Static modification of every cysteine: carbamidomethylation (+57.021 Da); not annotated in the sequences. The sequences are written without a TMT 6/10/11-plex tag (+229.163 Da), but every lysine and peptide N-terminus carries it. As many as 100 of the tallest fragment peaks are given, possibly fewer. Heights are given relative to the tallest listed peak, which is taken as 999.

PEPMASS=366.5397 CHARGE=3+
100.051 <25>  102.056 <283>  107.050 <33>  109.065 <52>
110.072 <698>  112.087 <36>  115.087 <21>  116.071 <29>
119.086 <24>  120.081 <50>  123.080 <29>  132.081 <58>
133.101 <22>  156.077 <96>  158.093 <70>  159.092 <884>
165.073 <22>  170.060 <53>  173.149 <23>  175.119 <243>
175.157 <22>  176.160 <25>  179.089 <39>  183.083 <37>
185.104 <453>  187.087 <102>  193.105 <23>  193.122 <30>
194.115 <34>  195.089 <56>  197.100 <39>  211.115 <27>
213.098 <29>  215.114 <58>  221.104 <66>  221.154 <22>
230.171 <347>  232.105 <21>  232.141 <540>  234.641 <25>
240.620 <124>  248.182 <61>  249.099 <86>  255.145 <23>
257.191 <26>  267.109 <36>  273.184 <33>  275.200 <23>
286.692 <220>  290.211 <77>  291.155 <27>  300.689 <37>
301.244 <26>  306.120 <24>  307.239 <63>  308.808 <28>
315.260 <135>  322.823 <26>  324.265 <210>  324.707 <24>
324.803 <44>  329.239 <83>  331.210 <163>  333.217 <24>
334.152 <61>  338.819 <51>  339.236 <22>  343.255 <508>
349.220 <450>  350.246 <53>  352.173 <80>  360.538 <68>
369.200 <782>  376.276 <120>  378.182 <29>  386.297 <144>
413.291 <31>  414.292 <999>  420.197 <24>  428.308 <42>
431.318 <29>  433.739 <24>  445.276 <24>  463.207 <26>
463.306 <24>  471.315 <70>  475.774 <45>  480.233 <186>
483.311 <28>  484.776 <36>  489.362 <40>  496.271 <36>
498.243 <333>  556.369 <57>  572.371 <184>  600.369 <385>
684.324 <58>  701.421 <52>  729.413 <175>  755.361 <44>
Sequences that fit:
1. LAWEHGR (99%)
Bond coverage: 6 of 6
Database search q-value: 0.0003
From protein: Dedicator of cytokinesis protein 3 (Dock3, Q8CIQ7)
Residues: 2018-2024
Taxon: Mus musculus
Stretches of unproven order: none
Peak annotations:
m/z 102.06: immonium E
m/z 110.07: immonium H
m/z 112.09: immonium R-NH3
m/z 158.09: y(1)-NH3
m/z 159.09: immonium W
m/z 175.12: y(1)
m/z 185.10: y(3)^2
m/z 195.09: int. HG
m/z 215.11: y(2)-NH3
m/z 230.17: intact tag
m/z 232.14: y(2)
m/z 240.62: y(4)-H2O^2
m/z 249.10: int. EH-H2O
m/z 267.11: int. EH
m/z 315.26: a(1)
m/z 334.15: y(5)-NH3^2
m/z 343.26: b(1)
m/z 352.17: y(3)-NH3
m/z 360.54: prec-H2O^3
m/z 369.20: y(3)
m/z 378.18: y(6)^2
m/z 386.30: a(2)
m/z 414.29: b(2)
m/z 433.74: b(5)^2
m/z 480.23: y(4)-H2O
m/z 498.24: y(4)
m/z 572.37: a(3)
m/z 600.37: b(3)
m/z 684.32: y(5)
m/z 701.42: a(4)
m/z 729.41: b(4)
m/z 755.36: y(6)

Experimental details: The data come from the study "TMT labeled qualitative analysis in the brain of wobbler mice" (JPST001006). The sample under study is from Mus musculus. Sample conditions: material: brain; tmt mix: wobbler and wild type; fraction: 12. The protease here was trypsin. Instrument = Q Exactive.